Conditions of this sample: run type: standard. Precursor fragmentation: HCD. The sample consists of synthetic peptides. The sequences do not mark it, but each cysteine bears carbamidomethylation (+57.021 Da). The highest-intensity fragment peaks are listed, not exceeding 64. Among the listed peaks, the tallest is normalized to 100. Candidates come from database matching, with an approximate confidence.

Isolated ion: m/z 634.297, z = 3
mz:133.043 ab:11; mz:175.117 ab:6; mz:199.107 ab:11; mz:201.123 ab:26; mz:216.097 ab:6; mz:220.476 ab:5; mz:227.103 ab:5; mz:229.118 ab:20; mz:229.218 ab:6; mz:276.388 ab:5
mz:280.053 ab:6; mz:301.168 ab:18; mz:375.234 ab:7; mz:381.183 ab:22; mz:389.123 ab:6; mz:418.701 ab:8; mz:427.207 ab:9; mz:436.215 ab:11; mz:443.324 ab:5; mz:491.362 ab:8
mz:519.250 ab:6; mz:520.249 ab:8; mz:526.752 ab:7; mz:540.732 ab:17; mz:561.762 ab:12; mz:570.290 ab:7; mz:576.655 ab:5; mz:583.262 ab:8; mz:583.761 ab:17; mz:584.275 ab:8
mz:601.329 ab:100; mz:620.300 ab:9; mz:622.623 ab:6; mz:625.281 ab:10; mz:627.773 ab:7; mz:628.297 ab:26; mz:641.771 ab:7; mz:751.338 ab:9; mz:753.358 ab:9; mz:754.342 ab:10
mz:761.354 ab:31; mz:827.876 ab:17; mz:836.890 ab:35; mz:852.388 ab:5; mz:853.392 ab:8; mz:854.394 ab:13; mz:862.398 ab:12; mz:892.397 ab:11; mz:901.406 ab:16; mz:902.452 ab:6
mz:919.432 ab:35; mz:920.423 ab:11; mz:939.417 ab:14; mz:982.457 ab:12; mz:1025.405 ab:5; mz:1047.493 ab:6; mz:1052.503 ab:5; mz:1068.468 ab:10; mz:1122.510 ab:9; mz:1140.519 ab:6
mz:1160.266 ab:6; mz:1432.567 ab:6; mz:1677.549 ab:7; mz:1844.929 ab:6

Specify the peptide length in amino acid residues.
Length: 17 residues.

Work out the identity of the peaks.
133.043: imm. C(cam), 175.117: y1, 199.107: internal PE-CO, 201.123: a2, 216.097: internal SQ, 227.103: internal PE, 229.118: b2, 301.168: y5++, 375.234: y3, 381.183: y6++, 418.701: b8-H2O++, 520.249: b10++, 561.762: b11-H2O++, 601.329: y5, 628.297: precursor-H2O+++, 641.771: b12-H2O++, 753.358: b7, 761.354: y6, 827.876: y15-H2O++, 836.890: y15++, 854.394: b8, 862.398: y7, 892.397: y16-H2O++, 901.406: y16++, 919.432: y8, 982.457: b9, 1047.493: y9, 1122.510: b11-H2O, 1140.519: b11

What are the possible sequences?
1. VEATHSQTQGTCPESIR | 99%

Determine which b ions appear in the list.
b2, b7, b8, b9, b10 and b11.

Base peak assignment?
Assignment for m/z 601.329: y5, i.e. the last 5 residues (PESIR), charge 1+.

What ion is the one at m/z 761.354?
m/z 761.354 is y6: the last 6 residues (CPESIR), charge 1+.